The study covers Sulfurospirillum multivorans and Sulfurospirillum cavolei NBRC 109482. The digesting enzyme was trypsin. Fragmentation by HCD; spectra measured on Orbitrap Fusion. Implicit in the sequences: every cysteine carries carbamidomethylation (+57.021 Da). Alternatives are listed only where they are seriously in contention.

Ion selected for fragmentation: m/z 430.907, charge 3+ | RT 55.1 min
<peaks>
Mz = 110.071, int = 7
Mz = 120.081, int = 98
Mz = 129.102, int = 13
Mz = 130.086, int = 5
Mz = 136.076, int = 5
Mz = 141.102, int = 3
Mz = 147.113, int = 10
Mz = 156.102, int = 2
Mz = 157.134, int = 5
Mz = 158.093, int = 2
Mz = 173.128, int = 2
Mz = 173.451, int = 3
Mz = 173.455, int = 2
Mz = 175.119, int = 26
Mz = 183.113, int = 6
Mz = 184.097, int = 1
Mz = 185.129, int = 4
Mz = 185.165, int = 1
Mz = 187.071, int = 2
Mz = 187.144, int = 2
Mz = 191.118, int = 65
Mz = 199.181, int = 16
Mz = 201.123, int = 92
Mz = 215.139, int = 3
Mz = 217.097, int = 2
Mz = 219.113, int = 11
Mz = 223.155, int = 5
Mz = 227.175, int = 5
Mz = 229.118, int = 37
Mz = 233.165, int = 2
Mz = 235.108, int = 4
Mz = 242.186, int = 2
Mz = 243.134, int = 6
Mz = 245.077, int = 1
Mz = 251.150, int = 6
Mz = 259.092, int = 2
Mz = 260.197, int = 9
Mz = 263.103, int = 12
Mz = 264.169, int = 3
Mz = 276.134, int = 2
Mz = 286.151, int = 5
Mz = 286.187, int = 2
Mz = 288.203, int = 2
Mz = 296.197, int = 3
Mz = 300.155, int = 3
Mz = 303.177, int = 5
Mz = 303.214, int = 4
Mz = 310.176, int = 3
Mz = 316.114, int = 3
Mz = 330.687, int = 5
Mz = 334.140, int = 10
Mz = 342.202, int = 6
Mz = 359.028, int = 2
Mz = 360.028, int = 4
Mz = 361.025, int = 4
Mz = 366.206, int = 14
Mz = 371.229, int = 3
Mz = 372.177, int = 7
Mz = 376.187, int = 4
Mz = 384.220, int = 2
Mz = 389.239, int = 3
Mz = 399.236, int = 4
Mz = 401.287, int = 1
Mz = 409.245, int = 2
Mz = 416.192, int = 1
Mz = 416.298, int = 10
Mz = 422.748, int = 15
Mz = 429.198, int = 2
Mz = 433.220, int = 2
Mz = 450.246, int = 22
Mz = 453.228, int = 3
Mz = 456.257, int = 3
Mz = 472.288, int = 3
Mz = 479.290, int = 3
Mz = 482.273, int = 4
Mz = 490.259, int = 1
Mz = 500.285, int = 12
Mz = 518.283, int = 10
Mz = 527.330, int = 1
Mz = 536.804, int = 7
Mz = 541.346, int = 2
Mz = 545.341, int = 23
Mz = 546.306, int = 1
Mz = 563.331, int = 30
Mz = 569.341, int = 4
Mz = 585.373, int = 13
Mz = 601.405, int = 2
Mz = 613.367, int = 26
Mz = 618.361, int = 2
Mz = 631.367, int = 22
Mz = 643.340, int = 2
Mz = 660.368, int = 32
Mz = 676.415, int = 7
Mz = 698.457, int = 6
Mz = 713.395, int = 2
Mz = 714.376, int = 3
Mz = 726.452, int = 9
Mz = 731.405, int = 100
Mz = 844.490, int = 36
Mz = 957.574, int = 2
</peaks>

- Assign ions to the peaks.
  {"175.119": "y1", "303.214": "y2", "416.298": "y3", "545.341": "y4", "660.368": "y5", "330.687": "y5 2+", "731.405": "y6", "366.206": "y6 2+", "844.490": "y7", "422.748": "y7 2+", "957.574": "y8", "479.290": "y8 2+", "536.804": "y9 2+", "219.113": "b2", "334.140": "b3", "158.093": "y1-NH3", "286.187": "y2-NH3", "527.330": "y4-H2O", "264.169": "y4-H2O 2+", "643.340": "y5-NH3", "713.395": "y6-H2O", "714.376": "y6-NH3", "191.118": "a2", "157.134": "internal IA-CO", "185.129": "internal IA", "187.071": "internal AD", "199.181": "internal LI-CO", "215.139": "internal EL-CO", "227.175": "internal LI", "235.108": "internal FD-CO", "242.186": "internal LK", "243.134": "internal EL", "245.077": "internal DE", "263.103": "internal FD", "300.155": "internal IAD", "316.114": "internal ADE", "371.229": "internal ELK", "376.187": "internal FDL", "429.198": "internal IADE", "120.081": "immonium F"}

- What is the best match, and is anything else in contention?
  AFDLIADELKR (confidence 99%)
Likely interfering peptide: DLLEELK [z=2] - y1 147.113, b2 229.118, y2 260.197, b3 342.202, y3 389.239, y4 518.283, y5 631.367